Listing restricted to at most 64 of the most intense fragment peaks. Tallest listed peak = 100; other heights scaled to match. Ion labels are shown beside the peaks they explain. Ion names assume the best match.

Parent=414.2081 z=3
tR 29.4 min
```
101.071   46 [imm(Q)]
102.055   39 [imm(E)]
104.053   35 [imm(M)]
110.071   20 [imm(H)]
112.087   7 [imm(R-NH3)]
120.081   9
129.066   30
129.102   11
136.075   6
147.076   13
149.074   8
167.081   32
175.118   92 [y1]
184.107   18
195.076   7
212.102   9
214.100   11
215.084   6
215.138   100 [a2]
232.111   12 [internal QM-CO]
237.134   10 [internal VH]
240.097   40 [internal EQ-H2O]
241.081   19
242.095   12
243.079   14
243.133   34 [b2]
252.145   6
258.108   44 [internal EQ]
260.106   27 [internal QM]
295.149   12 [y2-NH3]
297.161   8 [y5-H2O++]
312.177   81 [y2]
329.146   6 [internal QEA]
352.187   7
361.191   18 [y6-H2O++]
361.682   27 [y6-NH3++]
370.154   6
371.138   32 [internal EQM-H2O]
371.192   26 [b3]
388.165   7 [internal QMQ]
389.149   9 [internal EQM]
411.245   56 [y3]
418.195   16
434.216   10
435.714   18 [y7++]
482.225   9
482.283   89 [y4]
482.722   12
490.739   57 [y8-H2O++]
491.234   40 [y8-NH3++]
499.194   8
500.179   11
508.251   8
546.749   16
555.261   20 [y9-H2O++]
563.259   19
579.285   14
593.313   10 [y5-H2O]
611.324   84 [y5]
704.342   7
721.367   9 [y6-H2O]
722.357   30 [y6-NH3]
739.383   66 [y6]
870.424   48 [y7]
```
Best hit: IEQMQEAVHR, 99%
Modifications: none
Monoisotopic mass: 1239.6030 Da
Mass error: -0.4 ppm
Explained intensity: 78%
Backbone bonds with an ion: 8 of 9
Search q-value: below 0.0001
Protein: Uncharacterized protein (AXG93_4225s1010, A0A176WRP2)
Protein positions: 1118-1127
Taxon: Marchantia polymorpha
Neutral mass: 1239.602 Da
Order not shown by the fragments: I1-E2

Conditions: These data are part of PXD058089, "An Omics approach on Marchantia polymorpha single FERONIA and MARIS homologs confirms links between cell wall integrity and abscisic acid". Taxon: Marchantia polymorpha. Conditions of this sample: run type: fraction series; material: thallus with rhizoids; pooled conditions: Tak-1, Tak-2, Mpfer-1, Mpmri-1; extract: strong cation exchange fractionation; fraction: SCX fraction 8. The protein sample was treated with trypsin for digestion. Data were collected with HCD fragmentation on Q Exactive Plus.